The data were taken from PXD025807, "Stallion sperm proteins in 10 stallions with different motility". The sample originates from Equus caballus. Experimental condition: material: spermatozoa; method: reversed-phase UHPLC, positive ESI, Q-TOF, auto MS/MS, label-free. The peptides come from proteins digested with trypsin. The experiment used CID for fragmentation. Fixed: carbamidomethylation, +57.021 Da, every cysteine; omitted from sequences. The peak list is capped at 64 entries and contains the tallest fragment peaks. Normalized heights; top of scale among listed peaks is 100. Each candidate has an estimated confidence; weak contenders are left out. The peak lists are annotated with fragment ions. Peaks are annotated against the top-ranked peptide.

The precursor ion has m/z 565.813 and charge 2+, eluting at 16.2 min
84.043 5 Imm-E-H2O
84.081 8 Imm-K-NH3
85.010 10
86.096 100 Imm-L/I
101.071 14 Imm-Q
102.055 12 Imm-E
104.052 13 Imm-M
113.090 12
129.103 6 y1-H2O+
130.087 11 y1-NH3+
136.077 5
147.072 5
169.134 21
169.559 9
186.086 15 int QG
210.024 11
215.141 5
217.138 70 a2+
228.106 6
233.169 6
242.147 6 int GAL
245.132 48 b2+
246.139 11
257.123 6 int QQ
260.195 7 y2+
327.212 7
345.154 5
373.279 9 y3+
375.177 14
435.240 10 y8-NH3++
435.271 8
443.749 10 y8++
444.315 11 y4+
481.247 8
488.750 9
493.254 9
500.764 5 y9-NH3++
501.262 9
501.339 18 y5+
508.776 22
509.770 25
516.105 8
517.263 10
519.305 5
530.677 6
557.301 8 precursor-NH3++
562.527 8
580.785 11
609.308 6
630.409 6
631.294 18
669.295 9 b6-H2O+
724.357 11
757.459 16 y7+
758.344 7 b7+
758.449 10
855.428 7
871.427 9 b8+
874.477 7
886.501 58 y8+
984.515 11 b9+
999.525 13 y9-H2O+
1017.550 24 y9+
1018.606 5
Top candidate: LMEQQGALLK (prob. 90%)
Theoretical neutral mass: 1129.6165 Da
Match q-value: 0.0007
Protein: Outer dense fiber protein 2 (ODF2, A0A3Q2H439)
Precursor neutral mass: 1129.611 Da
Stretches of unproven order: none